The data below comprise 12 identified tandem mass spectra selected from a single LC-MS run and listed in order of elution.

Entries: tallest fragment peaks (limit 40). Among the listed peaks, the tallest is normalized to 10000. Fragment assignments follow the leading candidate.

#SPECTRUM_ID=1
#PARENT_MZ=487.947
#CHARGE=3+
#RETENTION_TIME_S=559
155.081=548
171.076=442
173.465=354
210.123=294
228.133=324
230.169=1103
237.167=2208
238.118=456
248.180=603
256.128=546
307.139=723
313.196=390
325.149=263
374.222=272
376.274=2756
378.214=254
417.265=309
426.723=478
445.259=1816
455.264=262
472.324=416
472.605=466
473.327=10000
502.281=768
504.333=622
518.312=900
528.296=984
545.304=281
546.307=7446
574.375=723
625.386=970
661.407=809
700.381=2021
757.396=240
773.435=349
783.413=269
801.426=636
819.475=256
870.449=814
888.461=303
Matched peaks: 376.27: y1 +K[TMT6plex], 473.33: y2 +P, 237.17: y2^2, 574.38: y3 +T, 661.41: y4 +S, 819.48: y6 +GT, 374.22: b2 +[TMT6plex]-SG, 445.26: b3 +A, 546.31: b4 +T, 700.38: b6 +PG, 801.43: b7 +T, 888.46: b8 +S, 528.30: b4-H2O, 783.41: b7-H2O, 870.45: b8-H2O, 417.27: a3, 518.31: a4, 773.44: a7, 155.08: PG internal, 238.12: TPG-H2O internal, 256.13: TPG internal, 230.17: intact tag
Rank 1: [TMT6plex]-SGATPGTSTPK[TMT6plex]
Reliability: 0.99
Molecular formula: C57[13C]8H110N14[15N]2O21
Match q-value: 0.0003
Protein: Putative ubiquitin fusion degradation protein (CTHT_0006190, G0RYC4)
Stretches of unproven order: S1-G2

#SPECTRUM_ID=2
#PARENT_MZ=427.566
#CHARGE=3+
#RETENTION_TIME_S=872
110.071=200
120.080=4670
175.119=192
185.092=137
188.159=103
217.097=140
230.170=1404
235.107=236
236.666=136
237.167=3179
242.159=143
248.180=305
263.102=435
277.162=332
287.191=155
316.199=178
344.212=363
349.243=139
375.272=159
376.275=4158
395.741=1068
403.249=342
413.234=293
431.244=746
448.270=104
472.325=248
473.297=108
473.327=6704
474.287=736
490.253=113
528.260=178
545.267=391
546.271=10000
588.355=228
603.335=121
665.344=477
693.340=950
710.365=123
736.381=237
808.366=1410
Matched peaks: 376.28: y1 +K[TMT6plex], 473.33: y2 +P, 237.17: y2^2, 588.36: y3 +D, 287.19: b1 +[TMT6plex]-G, 344.21: b2 +G, 431.24: b3 +S, 546.27: b4 +D, 693.34: b5 +F, 808.37: b6 +D, 413.23: b3-H2O, 528.26: b4-H2O, 403.25: a3, 665.34: a5, 235.11: DF-CO internal, 263.10: DF internal, 120.08: imm F, 230.17: intact tag
Rank 1: [TMT6plex]-GGSDFDPK[TMT6plex]
Reliability: 0.99
Molecular formula: C51[13C]8H91N11[15N]2O18
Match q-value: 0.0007
Protein: Glutamate dehydrogenase (CTHT_0027970, G0S7F6)
Stretches of unproven order: none

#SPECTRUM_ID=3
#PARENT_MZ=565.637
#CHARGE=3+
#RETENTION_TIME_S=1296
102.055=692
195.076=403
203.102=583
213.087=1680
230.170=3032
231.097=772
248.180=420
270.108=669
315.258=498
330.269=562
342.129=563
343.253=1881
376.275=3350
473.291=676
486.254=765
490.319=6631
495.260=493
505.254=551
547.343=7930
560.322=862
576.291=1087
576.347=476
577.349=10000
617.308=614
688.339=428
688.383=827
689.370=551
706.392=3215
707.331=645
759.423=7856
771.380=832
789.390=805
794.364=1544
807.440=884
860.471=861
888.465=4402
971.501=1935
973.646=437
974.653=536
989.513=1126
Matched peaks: 376.28: y1 +K[TMT6plex], 577.35: y3 +SN, 706.39: y4 +E, 807.44: y5 +T, 343.25: b1 +[TMT6plex]-L, 490.32: b2 +F, 547.34: b3 +G, 759.42: b5 +PD, 888.47: b6 +E, 989.51: b7 +T, 473.29: y2-NH3, 560.32: y3-NH3, 688.38: y4-H2O, 689.37: y4-NH3, 971.50: b7-H2O, 315.26: a1, 860.47: a6, 203.10: ET-CO internal, 213.09: PD internal, 231.10: ET internal, 270.11: GPD internal, 342.13: PDE internal, 102.06: imm E, 230.17: intact tag
Rank 1: [TMT6plex]-LFGPDETESNK[TMT6plex]
Reliability: 0.99
Molecular formula: C69[13C]8H121N15[15N]2O25
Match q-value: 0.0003
Protein: Phosphoketolase-like protein (CTHT_0017250, G0S2H5)
Stretches of unproven order: P4-D5, S9-N10
Likely co-fragmented peptide: [TMT6plex]-DGAGSATLSMAMAGAR, charge 3, m/z 565.95; its peaks: 505.25: y5, 576.29: y6, 617.31: b5, 707.33: y7, 789.39: b7, 794.36: y8

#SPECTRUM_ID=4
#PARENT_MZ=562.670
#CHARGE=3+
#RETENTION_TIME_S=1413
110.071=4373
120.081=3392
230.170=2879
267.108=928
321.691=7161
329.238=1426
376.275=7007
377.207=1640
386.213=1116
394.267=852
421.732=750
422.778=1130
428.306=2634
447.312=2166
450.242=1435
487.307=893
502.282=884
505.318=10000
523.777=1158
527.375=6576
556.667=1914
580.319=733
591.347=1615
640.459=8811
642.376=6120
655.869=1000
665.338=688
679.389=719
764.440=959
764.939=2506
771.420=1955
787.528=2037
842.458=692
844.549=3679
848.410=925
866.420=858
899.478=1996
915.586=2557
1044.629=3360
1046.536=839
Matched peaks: 376.28: y1 +K[TMT6plex], 505.32: y2 +E, 642.38: y3 +H, 321.69: y3^2, 771.42: y4 +E, 386.21: y4^2, 842.46: y5 +A, 421.73: y5^2, 899.48: y6 +G, 450.24: y6^2, 1046.54: y7 +F, 523.78: y7^2, 580.32: y8^2 +L, 679.39: y10^2 +VV, 329.24: b1 +[TMT6plex]-V, 428.31: b2 +V, 527.38: b3 +V, 640.46: b4 +L, 787.53: b5 +F, 844.55: b6 +G, 915.59: b7 +A, 1044.63: b8 +E, 591.35: b9^2 +H, 655.87: b10^2 +E, 487.31: y2-H2O, 377.21: y4-H2O^2, 556.67: parent-H2O^3, 267.11: EH internal, 110.07: imm H, 120.08: imm F, 230.17: intact tag
Rank 1: [TMT6plex]-VVVLFGAEHEK[TMT6plex]
Reliability: 0.99
Molecular formula: C73[13C]8H130N16[15N]2O20
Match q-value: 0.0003
Protein: Putative nitroreductase family protein (CTHT_0068060, G0SGZ0)
Stretches of unproven order: none

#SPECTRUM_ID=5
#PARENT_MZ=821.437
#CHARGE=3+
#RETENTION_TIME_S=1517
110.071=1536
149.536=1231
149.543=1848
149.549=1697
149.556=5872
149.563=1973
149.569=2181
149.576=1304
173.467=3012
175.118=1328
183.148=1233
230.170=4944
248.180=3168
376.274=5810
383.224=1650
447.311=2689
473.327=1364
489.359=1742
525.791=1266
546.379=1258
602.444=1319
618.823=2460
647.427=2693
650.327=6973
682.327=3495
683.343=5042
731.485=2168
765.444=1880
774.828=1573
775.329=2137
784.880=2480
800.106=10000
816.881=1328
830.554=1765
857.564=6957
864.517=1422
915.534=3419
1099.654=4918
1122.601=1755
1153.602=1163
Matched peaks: 376.27: y1 +K[TMT6plex], 489.36: y2 +L, 602.44: y3 +I, 731.49: y4 +E, 830.55: y5 +V, 1099.65: y8 +PGD, 682.33: b9^2, 816.88: b12^2 +PGD, 800.11: parent-CH4SO^3, 230.17: intact tag
Rank 1: [TMT6plex]-M[Oxidation]DRPLFENDPGDVEILK[TMT6plex]
Reliability: 0.90
Molecular formula: C103[13C]8H178N24[15N]2O34S
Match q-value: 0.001
Protein: Protein N-terminal and lysine N-methyltransferase EFM7 (EFM7, G0SAL1)
Stretches of unproven order: M1-D9, P10-D12

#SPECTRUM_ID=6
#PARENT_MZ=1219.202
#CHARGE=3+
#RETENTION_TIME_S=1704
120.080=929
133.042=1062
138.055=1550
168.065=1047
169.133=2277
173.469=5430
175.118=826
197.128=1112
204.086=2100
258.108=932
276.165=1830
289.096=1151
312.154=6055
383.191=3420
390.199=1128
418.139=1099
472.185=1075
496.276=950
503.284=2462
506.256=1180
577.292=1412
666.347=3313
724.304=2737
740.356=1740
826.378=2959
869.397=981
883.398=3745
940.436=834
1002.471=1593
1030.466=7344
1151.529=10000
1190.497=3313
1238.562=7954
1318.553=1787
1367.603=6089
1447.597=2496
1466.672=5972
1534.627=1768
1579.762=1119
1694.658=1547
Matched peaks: 175.12: y1 +R, 276.17: y2 +T, 506.26: y4 +TE, 577.29: y5 +A, 740.36: y6 +Y, 869.40: y7 +E, 940.44: y8 +A, 1151.53: y10 +PN, 1238.56: y11 +S, 1367.60: y12 +E, 1466.67: y13 +V, 1579.76: y14 +I, 390.20: b1 +[TMT6plex]-C[Carbamidomethyl], 503.28: b2 +I, 666.35: b3 +Y, 826.38: b4 +C[Carbamidomethyl], 883.40: b5 +G, 1030.47: b6 +F, 1190.50: b7 +C[Carbamidomethyl], 1318.55: b8 +Q, 1447.60: b9 +E, 1534.63: b10 +S, 1694.66: b11 +C[Carbamidomethyl], 1002.47: a6, 169.13: PV-CO internal, 197.13: PV internal, 258.11: QE internal, 289.10: C[Carbamidomethyl]Q internal, 312.15: PVD internal, 383.19: PVDA internal, 418.14: C[Carbamidomethyl]QE internal, 472.19: C[Carbamidomethyl]PVD internal, 496.28: PVDAI internal, 120.08: imm F, 133.04: imm C(cam)
Rank 1: [TMT6plex]-C[Carbamidomethyl]IYC[Carbamidomethyl]GFC[Carbamidomethyl]QESC[Carbamidomethyl]PVDAIVESPNAEYATETR
Reliability: 0.99
Molecular formula: C151[13C]4H236N39[15N]O54S4
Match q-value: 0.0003
Protein: Oxidoreductase-like protein (CTHT_0050220, G0SBG8)
Stretches of unproven order: P12-A15, P20-N21, T26-E27

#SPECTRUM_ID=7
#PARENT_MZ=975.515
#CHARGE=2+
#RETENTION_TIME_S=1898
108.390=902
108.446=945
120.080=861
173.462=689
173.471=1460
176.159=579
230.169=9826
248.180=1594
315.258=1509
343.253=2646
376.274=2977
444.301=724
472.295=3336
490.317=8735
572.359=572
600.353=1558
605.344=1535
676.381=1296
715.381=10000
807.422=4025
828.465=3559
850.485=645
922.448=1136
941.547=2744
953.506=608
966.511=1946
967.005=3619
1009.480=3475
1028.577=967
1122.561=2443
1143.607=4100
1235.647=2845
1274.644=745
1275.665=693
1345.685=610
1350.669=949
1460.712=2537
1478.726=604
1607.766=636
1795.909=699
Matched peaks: 376.27: y1 +K[TMT6plex], 490.32: y2 +N, 605.34: y3 +D, 676.38: y4 +A, 807.42: y5 +M, 922.45: y6 +D, 1009.48: y7 +S, 1122.56: y8 +L, 1235.65: y9 +I, 1350.67: y10 +D, 1478.73: y11 +Q, 1607.77: y12 +E, 343.25: b1 +[TMT6plex]-L, 472.30: b2 +E, 600.35: b3 +Q, 715.38: b4 +D, 828.47: b5 +I, 941.55: b6 +L, 1028.58: b7 +S, 1143.61: b8 +D, 1274.64: b9 +M, 1345.69: b10 +A, 1460.71: b11 +D, 315.26: a1, 444.30: a2, 572.36: a3, 966.51: parent-H2O^2, 967.01: parent-NH3^2, 230.17: intact tag
Rank 1: [TMT6plex]-LEQDILSDMADNK[TMT6plex]
Reliability: 0.99
Molecular formula: C77[13C]8H142N18[15N]2O29S
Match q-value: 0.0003
Protein: Mannose-1-phosphate guanyltransferase (CTHT_0063970, G0SEJ5)
Stretches of unproven order: none

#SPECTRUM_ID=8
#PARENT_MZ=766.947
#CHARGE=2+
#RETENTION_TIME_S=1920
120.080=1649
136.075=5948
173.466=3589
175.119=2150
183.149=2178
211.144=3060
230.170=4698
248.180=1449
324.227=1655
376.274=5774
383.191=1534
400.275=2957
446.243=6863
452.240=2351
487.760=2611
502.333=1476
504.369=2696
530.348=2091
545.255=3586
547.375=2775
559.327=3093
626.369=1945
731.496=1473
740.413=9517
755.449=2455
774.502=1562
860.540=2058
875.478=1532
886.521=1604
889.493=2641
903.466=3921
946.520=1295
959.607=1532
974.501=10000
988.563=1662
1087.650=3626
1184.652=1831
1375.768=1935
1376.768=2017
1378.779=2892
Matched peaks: 175.12: y1 +R, 502.33: y4 +TII, 1087.65: y9, 446.24: b2 +[TMT6plex]-TD, 559.33: b3 +I, 755.45: b5 +PV, 120.08: imm F, 230.17: intact tag
Rank 1: [TMT6plex]-TDIPVFETIIR
Reliability: 0.99
Molecular formula: C68[13C]4H118N15[15N]O20
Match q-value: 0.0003
Protein: alpha-1,2-Mannosidase (CTHT_0016550, G0S2A6)
Stretches of unproven order: T1-D2, P4-V5, F6-E7, T8-I10

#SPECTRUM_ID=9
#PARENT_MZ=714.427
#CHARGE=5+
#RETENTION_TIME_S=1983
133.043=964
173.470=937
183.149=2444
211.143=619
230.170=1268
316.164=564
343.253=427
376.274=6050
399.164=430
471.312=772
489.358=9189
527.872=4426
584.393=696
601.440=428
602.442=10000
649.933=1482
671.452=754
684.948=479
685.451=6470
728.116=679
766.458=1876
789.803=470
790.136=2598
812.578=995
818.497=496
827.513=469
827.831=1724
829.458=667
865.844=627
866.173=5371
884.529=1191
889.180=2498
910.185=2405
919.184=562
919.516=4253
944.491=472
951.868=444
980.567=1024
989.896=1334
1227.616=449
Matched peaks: 376.27: y1 +K[TMT6plex], 489.36: y2 +I, 602.44: y3 +L, 812.58: y5 +PI, 343.25: b1 +[TMT6plex]-L, 471.31: b2 +Q, 584.39: b3 +I, 527.87: b5^2 +LK[TMT6plex], 649.93: b7^2 +PF, 685.45: b8^2 +A, 884.53: b11^2 +PWD, 728.12: b13^3 +GK[TMT6plex], 766.46: b14^3 +D, 790.14: b15^3 +A, 827.83: b16^3 +I, 866.17: b17^3 +D, 919.52: b18^3 +C[Carbamidomethyl], 951.87: b19^3 +P, 818.50: b10-NH3^2, 183.15: PI-CO internal, 211.14: PI internal, 316.16: PFA internal, 399.16: PWD internal, 133.04: imm C(cam), 230.17: intact tag
Rank 1: [TMT6plex]-LQILK[TMT6plex]PFAPWDGK[TMT6plex]DAIDC[Carbamidomethyl]PILIK[TMT6plex]
Reliability: 0.99
Molecular formula: C157[13C]16H279N33[15N]4O40S
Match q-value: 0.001
Protein: Aconitate hydratase, mitochondrial (CTHT_0048840, G0SB45)
Stretches of unproven order: L4-K5, P6-F7, P9-D11, G12-K13

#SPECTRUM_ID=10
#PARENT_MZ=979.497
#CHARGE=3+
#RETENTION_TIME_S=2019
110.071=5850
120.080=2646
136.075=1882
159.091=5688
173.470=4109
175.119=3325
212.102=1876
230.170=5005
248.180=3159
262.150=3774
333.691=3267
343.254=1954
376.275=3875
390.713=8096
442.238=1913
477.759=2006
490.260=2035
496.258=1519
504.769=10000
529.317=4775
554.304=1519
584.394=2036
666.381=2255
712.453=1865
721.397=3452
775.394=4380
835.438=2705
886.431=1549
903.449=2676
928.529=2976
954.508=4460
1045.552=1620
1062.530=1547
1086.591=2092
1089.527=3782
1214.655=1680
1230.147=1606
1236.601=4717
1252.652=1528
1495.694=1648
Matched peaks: 175.12: y1 +R, 490.26: y4 +VTD, 775.39: y7 +GID, 903.45: y8 +Q, 1089.53: y9 +W, 1236.60: y10 +F, 1495.69: y12 +C[Carbamidomethyl]V, 343.25: b1 +[TMT6plex]-I, 584.39: b3 +LQ, 712.45: b4 +Q, 928.53: b6 +TD, 1086.59: b8 +GT, 1214.66: b9 +Q, 886.43: y8-NH3, 120.08: imm F, 159.09: imm W, 230.17: intact tag
Rank 1: [TMT6plex]-ILQQTDGTQNLC[Carbamidomethyl]VFWQGIDVTDR
Reliability: 0.99
Molecular formula: C125[13C]4H203N34[15N]O41S
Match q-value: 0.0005
Protein: SET domain-containing protein (CTHT_0052690, G0SDR2)
Stretches of unproven order: L2-Q3, T5-D6, G7-T8, N10-L11, C12-V13, G17-D19, V20-D22

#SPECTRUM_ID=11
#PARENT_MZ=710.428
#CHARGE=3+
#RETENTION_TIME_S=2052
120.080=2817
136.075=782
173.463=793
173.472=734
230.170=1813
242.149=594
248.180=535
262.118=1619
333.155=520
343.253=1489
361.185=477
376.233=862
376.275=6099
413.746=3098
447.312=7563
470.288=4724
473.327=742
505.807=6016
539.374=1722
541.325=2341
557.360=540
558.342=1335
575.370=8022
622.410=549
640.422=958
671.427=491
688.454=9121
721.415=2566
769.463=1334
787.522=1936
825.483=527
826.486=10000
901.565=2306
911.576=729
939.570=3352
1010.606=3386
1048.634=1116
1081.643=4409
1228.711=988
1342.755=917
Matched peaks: 376.28: y1 +K[TMT6plex], 447.31: y2 +A, 575.37: y3 +Q, 688.45: y4 +L, 787.52: y5 +V, 901.57: y6 +N, 1048.63: y7 +F, 343.25: b1 +[TMT6plex]-L, 539.37: b3 +PV, 640.42: b4 +T, 769.46: b5 +E, 826.49: b6 +G, 939.57: b7 +L, 1010.61: b8 +A, 1081.64: b9 +A, 1228.71: b10 +F, 1342.76: b11 +N, 557.36: y3-H2O, 558.34: y3-NH3, 671.43: y4-NH3, 622.41: b4-H2O, 911.58: a7, 242.15: LQ internal, 262.12: FN internal, 333.16: AFN internal, 361.19: FNV internal, 120.08: imm F, 230.17: intact tag
Rank 1: [TMT6plex]-LPVTEGLAAFNVLQAK[TMT6plex]
Reliability: 0.99
Molecular formula: C93[13C]8H167N21[15N]2O26
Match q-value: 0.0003
Protein: Chromatin modification-related protein EAF6 (CTHT_0056650, G0SCB7)
Stretches of unproven order: P2-V3

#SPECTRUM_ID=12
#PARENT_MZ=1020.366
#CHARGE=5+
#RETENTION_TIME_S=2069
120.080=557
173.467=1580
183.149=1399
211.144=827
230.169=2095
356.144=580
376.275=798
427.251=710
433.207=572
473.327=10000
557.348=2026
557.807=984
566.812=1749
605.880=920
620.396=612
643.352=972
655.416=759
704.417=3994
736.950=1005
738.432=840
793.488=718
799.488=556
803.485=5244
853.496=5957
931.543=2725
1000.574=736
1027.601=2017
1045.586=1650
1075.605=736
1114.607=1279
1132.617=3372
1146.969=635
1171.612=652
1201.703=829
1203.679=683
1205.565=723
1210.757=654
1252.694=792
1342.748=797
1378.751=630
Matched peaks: 376.28: y1 +K[TMT6plex], 473.33: y2 +P, 853.50: y6, 427.25: y6^2, 1210.76: y7 +K[TMT6plex], 605.88: y7^2, 655.42: y8^2 +V, 736.95: y9^2 +Y, 793.49: y10^2 +L, 1027.60: y14^2, 1075.61: y23^3, 1146.97: y25^3 +DV, 1203.68: y27^3 +GL, 1252.69: y28^3 +F, 557.35: b3 +[TMT6plex]-LVD, 704.42: b4 +F, 803.49: b5 +V, 931.54: b6 +Q, 1045.59: b7 +N, 1132.62: b8 +S, 1342.75: b10 +PI, 738.43: y5-H2O, 1114.61: b8-H2O, 183.15: PI-CO internal, 211.14: PI internal, 356.14: PEE internal, 433.21: FGLD internal, 620.40: YVK[TMT6plex] internal, 120.08: imm F, 230.17: intact tag
Rank 1: [TMT6plex]-LVDFVQNSPIFGLDVADADK[TMT6plex]VQVDPEEILYVK[TMT6plex]PPADPK[TMT6plex]
Reliability: 0.90
Molecular formula: C224[13C]16H378N48[15N]4O68
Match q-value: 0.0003
Protein: Putative tRNA-binding protein (CTHT_0035530, G0S6Y9)
Stretches of unproven order: L1-D3, P9-I10, G12-L13, D14-V15, A16-D24, P25-I28, P33-D36

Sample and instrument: The sample was taken from Thermochaetoides thermophila. Sample conditions: strain: CGMCC 3.17990; material: mycelium; medium: CCM medium; time: 3 days growth; temperature: 30, 50 and 55 °C mixed in one TMT set; fraction: 8. Digest: trypsin. Mass spectrometer Q Exactive Plus, fragmentation HCD.